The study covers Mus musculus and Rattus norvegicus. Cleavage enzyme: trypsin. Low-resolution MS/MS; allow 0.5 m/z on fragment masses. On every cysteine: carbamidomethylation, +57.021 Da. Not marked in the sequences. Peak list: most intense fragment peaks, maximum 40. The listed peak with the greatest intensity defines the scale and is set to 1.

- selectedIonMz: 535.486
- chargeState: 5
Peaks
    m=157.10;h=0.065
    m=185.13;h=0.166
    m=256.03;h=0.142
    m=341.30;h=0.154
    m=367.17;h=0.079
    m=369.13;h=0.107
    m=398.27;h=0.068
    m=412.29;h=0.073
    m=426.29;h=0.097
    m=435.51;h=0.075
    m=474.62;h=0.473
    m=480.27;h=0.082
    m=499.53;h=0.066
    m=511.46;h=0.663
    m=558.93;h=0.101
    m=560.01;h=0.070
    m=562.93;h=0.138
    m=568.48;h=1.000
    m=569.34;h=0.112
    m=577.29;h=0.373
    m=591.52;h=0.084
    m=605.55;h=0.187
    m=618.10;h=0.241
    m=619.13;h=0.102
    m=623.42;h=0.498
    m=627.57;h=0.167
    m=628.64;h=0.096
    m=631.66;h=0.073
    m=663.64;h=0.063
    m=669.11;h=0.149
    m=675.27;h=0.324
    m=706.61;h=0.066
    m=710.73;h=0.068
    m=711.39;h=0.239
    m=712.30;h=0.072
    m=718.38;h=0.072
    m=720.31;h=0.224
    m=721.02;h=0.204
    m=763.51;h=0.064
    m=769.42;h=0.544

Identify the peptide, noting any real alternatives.
ALAIGPQESKEEWVNPELEKLHR (confidence 99%)

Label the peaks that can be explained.
b2 185.13, b3 256.03, b4 369.13, b5 426.29, y11+++ 474.62, y8++ or y12-H2O+++ 511.46, b11++ 562.93, y9++ 568.48, y10++ or b12-H2O++ 618.10, b12++ 627.57, y16+++ 675.27, y11++ 710.73, b13++ 720.31, y19+++ or b14++ 769.42

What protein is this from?
Rab11 family-interacting protein 5 (Rab11fip5, Q6ZQ33, Mus musculus), residues 957 to 979.

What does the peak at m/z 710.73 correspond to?
The identity of the m/z 710.73 peak is y11++: the last 11 residues (WVNPELEKLHR), charge 2+.